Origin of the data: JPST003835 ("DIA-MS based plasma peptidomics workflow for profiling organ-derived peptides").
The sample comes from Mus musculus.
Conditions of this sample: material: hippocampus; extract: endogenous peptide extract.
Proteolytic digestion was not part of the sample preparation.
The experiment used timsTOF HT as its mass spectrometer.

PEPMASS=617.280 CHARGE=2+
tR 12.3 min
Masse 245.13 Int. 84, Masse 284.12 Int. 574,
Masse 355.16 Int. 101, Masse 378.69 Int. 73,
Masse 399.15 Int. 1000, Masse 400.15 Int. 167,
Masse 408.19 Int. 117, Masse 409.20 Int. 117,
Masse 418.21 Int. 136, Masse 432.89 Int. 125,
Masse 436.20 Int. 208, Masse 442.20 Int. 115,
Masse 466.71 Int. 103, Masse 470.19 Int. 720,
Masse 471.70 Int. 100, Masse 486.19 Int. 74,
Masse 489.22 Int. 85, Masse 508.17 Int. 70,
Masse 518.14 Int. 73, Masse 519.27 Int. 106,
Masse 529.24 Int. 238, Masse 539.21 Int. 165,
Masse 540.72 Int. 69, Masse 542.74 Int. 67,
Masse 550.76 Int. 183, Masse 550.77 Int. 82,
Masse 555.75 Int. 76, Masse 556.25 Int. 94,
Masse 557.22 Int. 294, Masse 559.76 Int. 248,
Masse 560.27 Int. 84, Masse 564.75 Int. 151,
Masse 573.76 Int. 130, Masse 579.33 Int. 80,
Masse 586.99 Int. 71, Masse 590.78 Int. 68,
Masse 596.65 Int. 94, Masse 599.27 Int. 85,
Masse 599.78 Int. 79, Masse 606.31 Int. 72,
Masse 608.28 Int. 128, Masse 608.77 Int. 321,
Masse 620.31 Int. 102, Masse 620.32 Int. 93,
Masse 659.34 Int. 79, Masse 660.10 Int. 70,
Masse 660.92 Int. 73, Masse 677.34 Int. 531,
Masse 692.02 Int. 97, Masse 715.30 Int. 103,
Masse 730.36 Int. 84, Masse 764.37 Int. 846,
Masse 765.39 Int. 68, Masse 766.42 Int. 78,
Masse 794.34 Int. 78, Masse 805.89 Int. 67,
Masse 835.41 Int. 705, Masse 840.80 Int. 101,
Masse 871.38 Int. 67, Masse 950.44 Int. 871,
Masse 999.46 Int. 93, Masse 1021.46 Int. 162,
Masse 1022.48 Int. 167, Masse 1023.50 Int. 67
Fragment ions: 519.27: y4, 620.32: y5 +T, 677.34: y6 +G, 764.37: y7 +S, 835.41: y8 +A, 418.21: y8^2, 950.44: y9 +D, 1021.46: y10 +A, 559.76: y11^2 +P, 284.12: b3 +DPA, 399.15: b4 +D, 470.19: b5 +A, 557.22: b6 +S, 715.30: b8 +GT, 871.38: b9 +R, 436.20: b9^2, 529.24: b10^2 +W, 564.75: b11^2 +A, 659.34: y6-H2O, 409.20: y8-H2O^2, 466.71: y9-H2O^2, 550.76: y11-H2O^2, 539.21: b6-H2O, 555.75: b11-H2O^2, 556.25: b11-NH3^2, 608.28: prec-H2O^2, 608.77: prec-NH3^2
Assignment: DPADASGTRWAS
Match confidence: firm, 99%
Modified residues: none | Elemental formula: C51H76N16O20 | Calculated monoisotopic mass: 1232.5422 Da | Backbone bonds with an ion: 11 of 11 | Protein: Secretogranin-1 (Chgb, P16014) | Location: 88-99 | Species: Mus musculus | Measured neutral mass: 1232.545 Da | Order not shown by the fragments: none